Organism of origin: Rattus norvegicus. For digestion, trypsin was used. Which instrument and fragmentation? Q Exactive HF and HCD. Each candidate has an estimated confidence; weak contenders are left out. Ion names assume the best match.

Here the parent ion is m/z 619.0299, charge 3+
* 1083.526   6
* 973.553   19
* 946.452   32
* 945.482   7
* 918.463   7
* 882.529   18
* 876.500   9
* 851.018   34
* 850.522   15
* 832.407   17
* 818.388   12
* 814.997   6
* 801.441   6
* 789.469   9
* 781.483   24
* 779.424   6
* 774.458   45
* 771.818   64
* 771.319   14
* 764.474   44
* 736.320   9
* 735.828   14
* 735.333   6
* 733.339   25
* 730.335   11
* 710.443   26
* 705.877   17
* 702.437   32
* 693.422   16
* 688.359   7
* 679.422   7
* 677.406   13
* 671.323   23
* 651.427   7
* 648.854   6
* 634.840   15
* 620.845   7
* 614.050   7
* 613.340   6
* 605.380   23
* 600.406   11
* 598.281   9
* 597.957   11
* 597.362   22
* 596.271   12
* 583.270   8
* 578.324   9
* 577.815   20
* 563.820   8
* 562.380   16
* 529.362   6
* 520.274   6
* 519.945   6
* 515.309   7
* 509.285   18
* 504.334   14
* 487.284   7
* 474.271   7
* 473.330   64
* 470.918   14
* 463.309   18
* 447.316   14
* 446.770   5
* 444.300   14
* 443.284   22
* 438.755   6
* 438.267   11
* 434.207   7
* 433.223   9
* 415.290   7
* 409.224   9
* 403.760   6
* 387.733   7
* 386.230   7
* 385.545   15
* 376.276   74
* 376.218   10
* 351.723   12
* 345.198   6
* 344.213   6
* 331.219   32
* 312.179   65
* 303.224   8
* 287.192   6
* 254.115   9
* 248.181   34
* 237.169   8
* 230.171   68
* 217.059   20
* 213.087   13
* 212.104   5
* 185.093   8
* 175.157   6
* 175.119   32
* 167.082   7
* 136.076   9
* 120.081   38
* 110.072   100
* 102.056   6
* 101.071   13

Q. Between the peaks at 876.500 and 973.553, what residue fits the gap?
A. Gap 97.053: proline (P), residue mass 97.053.

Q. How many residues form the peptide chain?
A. 14 amino acid residues.

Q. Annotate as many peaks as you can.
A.
ion	m/z
y1 +K(tmt)	376.276
y2 +Q	504.334
y3 +T	605.380
y4 +P	702.437
y4^2+	351.723
y5 +S	789.469
y6 +S	876.500
y6^2+	438.755
y7 +P	973.553
y7^2+	487.284
b1 +(tmt)-N	344.213
b2 +V	443.284
b4 +PG	597.362
b5 +L	710.443
b6 +A	781.483
b7 +T	882.529
y5-18^2+	386.230
b5-17	693.422
a2	415.290
int(PSSPTQ)	598.281
imm Q	101.071
tag ion	230.171

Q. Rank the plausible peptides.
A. (tmt)-NVPGLATPSSPTQK(tmt)
Match confidence: 99%

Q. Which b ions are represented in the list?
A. b1, b2, b4, b5, b6 and b7.

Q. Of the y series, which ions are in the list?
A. y1, y2, y3, y4, y5, y6 and y7.

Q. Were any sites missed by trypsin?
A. Missed sites: 0.